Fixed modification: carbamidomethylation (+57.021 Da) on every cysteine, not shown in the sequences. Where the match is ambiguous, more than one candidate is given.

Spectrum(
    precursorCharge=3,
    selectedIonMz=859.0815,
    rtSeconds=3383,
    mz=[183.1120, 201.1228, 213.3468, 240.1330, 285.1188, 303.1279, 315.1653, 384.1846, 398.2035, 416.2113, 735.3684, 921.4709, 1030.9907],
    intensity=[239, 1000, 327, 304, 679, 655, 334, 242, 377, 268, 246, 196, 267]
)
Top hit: VTGGSITLDGEELTHLSEREM(ox)ER, 0.60
Observed mass: 2574.223 Da
Peaks accounted for: b2-H2O at 183.1120; b2 at 201.1228; b3-H2O at 240.1330; TGGS internal at 303.1279; b4 at 315.1653; b5-H2O at 384.1846; y17^2 at 1030.9907

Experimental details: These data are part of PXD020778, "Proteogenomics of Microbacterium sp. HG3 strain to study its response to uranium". Organism(s): Microbacterium sp. Recorded for this sample: strain: HG3. Protein digestion was performed with trypsin. Source instrument: Q Exactive HF.